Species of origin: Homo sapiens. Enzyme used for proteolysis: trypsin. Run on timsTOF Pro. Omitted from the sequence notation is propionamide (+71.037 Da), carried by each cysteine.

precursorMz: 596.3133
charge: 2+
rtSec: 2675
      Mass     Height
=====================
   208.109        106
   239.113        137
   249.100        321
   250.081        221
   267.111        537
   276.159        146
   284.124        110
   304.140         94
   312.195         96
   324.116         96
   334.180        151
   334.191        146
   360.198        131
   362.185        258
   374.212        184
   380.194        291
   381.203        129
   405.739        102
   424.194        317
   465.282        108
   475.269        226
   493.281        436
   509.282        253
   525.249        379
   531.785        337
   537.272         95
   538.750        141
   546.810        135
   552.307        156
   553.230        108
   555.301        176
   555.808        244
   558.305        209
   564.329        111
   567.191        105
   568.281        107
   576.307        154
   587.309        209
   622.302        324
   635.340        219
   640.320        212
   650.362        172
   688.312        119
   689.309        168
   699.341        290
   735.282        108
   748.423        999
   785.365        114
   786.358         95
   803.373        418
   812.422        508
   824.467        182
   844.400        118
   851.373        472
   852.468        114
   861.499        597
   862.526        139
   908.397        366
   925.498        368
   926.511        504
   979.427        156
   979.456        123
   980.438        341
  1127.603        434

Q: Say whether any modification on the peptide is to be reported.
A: Yes. What should be reported: oxidation on M5.

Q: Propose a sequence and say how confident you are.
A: EHLLM(+15.99)YLEK, 0.99

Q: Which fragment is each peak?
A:
  239.113 a2
  249.100 b2-H2O
  267.111 b2
  276.159 y2
  362.185 b3-H2O
  374.212 internal LLM(+15.99)
  380.194 b3
  424.194 internal LM(+15.99)Y
  465.282 a4
  475.269 b4-H2O
  493.281 b4
  531.785 y8(2+)
  552.307 y4
  587.309 prec-H2O(2+)
  622.302 b5-H2O
  635.340 y5-CH4SO
  640.320 b5
  699.341 y5
  748.423 y6-CH4SO
  785.365 b6-H2O
  803.373 b6
  812.422 y6
  852.468 b7-CH4SO
  925.498 y7

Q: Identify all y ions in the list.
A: y2, y4, y5, y6, y7 and y8.

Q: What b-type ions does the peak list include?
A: b2, b3, b4, b5 and b6.

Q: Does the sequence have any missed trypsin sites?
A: Zero missed sites.

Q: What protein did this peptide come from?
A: Tropomodulin-2 (TMOD2, Q9NZR1), residues 67 to 75.